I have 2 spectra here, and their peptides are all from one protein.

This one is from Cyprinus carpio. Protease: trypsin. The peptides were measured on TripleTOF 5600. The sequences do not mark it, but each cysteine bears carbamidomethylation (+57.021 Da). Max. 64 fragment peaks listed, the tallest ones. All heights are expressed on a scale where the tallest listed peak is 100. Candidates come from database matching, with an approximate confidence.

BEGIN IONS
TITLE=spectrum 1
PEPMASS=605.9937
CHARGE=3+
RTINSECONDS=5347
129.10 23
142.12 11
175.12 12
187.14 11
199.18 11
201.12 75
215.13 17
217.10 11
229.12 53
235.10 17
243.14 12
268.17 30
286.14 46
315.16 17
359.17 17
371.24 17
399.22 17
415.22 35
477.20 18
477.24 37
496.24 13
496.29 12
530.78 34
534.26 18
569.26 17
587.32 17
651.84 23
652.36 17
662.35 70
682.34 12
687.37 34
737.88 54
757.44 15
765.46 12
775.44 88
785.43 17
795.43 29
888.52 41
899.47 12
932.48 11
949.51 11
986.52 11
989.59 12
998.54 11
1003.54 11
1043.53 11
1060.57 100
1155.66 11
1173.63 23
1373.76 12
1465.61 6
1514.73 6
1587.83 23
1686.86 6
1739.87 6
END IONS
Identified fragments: y(1)-H2O+ at 129.10, a(2)+ at 201.12, b(2)+ at 229.12, internal LGDI at 399.22, internal LTAE at 415.22, y(4)+ at 477.24, y(10)++ at 530.78, y(11)++ at 587.32, y(12)++ at 651.84, y(6)+ at 662.35, y(13)++ at 687.37, y(14)++ at 737.88, y(7)+ at 775.44, y(15)-H2O++ at 785.43, b(8)-H2O+ at 795.43, y(8)+ at 888.52, y(9)-NH3+ at 986.52, y(9)+ at 1003.54, y(10)-NH3+ at 1043.53, y(10)+ at 1060.57, y(11)+ at 1173.63, y(15)+ at 1587.83
Best match: DLLTAELGDILGKSQDK [99%]

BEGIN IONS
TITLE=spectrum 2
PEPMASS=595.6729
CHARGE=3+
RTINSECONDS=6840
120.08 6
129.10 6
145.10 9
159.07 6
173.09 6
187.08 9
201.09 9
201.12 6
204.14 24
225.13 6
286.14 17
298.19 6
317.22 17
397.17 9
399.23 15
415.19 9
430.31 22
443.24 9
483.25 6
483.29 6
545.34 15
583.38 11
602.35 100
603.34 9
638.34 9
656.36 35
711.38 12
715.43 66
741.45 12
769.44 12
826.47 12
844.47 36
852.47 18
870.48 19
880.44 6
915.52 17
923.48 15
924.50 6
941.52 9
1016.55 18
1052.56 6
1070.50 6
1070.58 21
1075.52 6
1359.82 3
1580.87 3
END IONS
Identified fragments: y(1)-H2O+ at 129.10, internal AE at 201.09, internal LGD at 286.14, y(3)+ at 317.22, y(5)+ at 545.34, y(6)+ at 602.35, b(6)+ at 656.36, y(7)+ at 715.43, a(7)+ at 741.45, b(7)+ at 769.44, y(8)-H2O+ at 826.47, y(8)+ at 844.47, b(8)-H2O+ at 852.47, b(8)+ at 870.48, y(9)+ at 915.52, b(9)-NH3+ at 924.50, b(9)+ at 941.52, y(10)+ at 1016.55, b(10)-H2O+ at 1052.56, b(10)+ at 1070.58
Best match: GELKDLLTAELGDILGK [99%]

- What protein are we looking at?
  Ictacalcin (LOC109105905, A0A8C1NVJ5).

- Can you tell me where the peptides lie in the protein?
  GELKDLLTAELGDILGK (105-121), DLLTAELGDILGKSQDK (109-125).

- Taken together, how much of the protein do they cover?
  A total of 21 of 166 residues (13%).